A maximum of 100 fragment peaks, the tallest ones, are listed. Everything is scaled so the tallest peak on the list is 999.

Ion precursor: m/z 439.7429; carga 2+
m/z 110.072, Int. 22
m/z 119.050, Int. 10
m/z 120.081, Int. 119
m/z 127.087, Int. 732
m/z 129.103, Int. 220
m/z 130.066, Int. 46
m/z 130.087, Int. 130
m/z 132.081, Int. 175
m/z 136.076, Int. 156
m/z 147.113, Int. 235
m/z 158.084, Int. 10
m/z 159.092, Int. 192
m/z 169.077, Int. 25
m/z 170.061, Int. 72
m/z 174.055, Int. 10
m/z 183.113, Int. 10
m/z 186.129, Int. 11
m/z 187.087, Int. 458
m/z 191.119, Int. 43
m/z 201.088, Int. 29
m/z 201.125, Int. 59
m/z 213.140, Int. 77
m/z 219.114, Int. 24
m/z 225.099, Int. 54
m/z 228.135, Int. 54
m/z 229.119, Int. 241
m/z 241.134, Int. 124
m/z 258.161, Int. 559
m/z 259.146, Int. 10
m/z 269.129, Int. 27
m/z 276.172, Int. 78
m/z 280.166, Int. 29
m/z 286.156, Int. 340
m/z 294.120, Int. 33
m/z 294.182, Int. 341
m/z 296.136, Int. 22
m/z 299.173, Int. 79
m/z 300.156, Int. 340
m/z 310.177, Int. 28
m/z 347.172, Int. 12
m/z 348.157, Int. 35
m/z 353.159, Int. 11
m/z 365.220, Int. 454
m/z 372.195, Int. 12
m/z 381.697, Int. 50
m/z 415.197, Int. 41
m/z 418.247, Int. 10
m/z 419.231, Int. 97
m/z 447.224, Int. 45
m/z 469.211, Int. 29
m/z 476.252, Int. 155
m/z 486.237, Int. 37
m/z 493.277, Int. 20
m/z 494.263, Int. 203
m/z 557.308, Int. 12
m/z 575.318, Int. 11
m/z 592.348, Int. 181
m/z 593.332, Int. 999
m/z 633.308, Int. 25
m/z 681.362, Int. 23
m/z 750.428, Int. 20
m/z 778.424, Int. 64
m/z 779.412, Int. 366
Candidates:
  VWVQ(deam)AFK: 99%
Modified residues: deamidation on Q4 | Elemental formula: C44H63N9O10 | Precursor error: +1.7 ppm | Matched intensity: 66% | Organism: Homo sapiens | Measured neutral mass: 877.471 Da
Annotation: 120.081 [imm. F]; 129.103 [y1-18]; 130.087 [y1-17]; 147.113 [y1]; 159.092 [imm. W]; 191.119 [int(AF-28)]; 201.088 [int(Q(deam)A)]; 201.125 [int(VQ(deam)-28)]; 219.114 [int(AF)]; 229.119 [int(VQ(deam))]; 258.161 [a2]; 276.172 [y2-18]; 286.156 [b2]; 294.182 [y2]; 300.156 [int(VQ(deam)A)]; 348.157 [int(Q(deam)AF)]; 365.220 [y3]; 381.697 [y6-17^2+]; 415.197 [int(WVQ(deam))]; 447.224 [int(VQ(deam)AF)]; 476.252 [y4-18]; 486.237 [int(WVQ(deam)A)]; 494.263 [y4]; 593.332 [y5]; 779.412 [y6]

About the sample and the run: The sample originates from Homo sapiens. enzyme=trypsin. These are HCD spectra.